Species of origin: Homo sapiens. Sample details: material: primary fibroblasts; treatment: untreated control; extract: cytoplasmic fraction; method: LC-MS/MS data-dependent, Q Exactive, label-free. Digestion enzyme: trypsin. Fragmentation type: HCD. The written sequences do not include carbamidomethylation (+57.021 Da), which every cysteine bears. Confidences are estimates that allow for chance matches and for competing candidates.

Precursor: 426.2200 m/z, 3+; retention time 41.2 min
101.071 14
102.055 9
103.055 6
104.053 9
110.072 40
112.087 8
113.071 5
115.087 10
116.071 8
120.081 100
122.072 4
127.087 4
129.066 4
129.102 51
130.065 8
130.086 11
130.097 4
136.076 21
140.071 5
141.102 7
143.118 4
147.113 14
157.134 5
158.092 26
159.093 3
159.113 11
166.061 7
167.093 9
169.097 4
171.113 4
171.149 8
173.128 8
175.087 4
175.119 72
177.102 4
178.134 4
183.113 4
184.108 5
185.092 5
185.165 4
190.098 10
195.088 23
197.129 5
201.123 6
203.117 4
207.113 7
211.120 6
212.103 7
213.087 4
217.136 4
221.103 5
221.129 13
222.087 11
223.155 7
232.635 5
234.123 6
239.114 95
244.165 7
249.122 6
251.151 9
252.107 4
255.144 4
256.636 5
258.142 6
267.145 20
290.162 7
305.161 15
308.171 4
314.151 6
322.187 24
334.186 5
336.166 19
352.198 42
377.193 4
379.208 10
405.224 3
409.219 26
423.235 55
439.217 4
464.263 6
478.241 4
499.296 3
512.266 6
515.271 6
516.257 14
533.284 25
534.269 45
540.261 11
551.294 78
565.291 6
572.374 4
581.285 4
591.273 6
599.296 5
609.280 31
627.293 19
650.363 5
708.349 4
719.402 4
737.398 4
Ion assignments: {"immonium Q": 101.07, "immonium M": 104.05, "immonium H": 110.07, "immonium R-NH3": 112.09, "immonium F": 120.08, "int(IG-CO)": 143.12, "y1-NH3": 158.09, "int(IG)": 171.11, "y1": 175.12, "y3-H2O^2": 203.12, "a2": 211.12, "b2-H2O": 221.10, "int(TF-CO)": 221.13, "int(HI-CO)": 223.16, "b2": 239.11, "int(TF)": 249.12, "int(HI)": 251.15, "y4-H2O^2": 267.15, "y2-NH3": 305.16, "int(HIG)": 308.17, "b6^2": 314.15, "y2": 322.19, "b3-H2O": 334.19, "b3": 352.20, "y3-H2O": 405.22, "b4": 409.22, "y3": 423.24, "b9^2": 478.24, "a5": 512.27, "y4-H2O": 533.28, "y4-NH3": 534.27, "b5": 540.26, "y4": 551.29, "a6": 599.30, "b6-H2O": 609.28, "b6": 627.29, "y5": 650.36, "b7-H2O": 708.35, "y6": 737.40}
Candidate peptides:
1. THIGMSVQTFR: very strong
Molecular formula: C55H89N17O16S | Explained intensity: 65% | Bonds covered: 9 of 10 | Taxon: Homo sapiens | Residues the ladder does not order: T1-H2